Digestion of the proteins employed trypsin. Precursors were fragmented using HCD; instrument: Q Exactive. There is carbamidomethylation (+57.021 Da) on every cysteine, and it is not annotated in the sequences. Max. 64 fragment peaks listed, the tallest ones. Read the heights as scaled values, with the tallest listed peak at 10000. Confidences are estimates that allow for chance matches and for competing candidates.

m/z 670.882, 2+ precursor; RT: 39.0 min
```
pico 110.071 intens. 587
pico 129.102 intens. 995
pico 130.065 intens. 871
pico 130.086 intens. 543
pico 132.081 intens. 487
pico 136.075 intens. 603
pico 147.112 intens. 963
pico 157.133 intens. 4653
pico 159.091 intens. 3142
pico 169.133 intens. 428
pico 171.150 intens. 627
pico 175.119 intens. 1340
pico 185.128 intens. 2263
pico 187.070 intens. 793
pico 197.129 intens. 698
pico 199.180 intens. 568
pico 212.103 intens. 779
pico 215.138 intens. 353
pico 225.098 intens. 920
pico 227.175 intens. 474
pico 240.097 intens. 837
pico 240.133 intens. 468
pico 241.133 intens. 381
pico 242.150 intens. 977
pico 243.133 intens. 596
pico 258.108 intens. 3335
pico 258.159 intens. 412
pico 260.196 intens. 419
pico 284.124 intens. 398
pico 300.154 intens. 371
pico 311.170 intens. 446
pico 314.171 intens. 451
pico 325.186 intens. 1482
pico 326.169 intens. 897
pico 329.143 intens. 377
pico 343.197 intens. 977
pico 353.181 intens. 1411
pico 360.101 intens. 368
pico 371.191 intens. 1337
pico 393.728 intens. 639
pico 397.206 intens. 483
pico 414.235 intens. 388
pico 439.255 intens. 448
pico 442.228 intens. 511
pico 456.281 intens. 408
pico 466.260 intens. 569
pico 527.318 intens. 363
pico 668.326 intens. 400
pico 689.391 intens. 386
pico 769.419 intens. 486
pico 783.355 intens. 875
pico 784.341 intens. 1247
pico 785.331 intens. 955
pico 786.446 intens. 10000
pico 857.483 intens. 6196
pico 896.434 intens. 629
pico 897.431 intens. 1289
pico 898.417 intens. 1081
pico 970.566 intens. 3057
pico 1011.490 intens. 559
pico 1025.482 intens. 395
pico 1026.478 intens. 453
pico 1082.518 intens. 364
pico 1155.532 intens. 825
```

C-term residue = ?
Arginine, symbol R.

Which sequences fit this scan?
EGALLAPTLAQTR
How sure: 0.99

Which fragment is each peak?
157.133 -> int. AL-CO, 175.119 -> y1, 185.128 -> int. AL, 187.070 -> b2, 197.129 -> int. TL-H2O, 199.180 -> int. LL-CO, 215.138 -> int. TL, 227.175 -> int. LL, 240.097 -> b3-H2O, 242.150 -> int. GAL, 258.108 -> b3, 258.159 -> y2-H2O, 343.197 -> a4, 353.181 -> b4-H2O, 371.191 -> b4, 393.728 -> y7^2+, 414.235 -> int. TLAQ, 466.260 -> b5-H2O, 689.391 -> y6, 769.419 -> y7-NH3, 786.446 -> y7, 857.483 -> y8, 970.566 -> y9

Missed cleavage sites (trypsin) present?
Missed cleavages: none.

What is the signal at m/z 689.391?
Peak at m/z 689.391, assigned y6: the last 6 residues (TLAQTR), charge 1+.

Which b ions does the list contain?
b2, b3 and b4.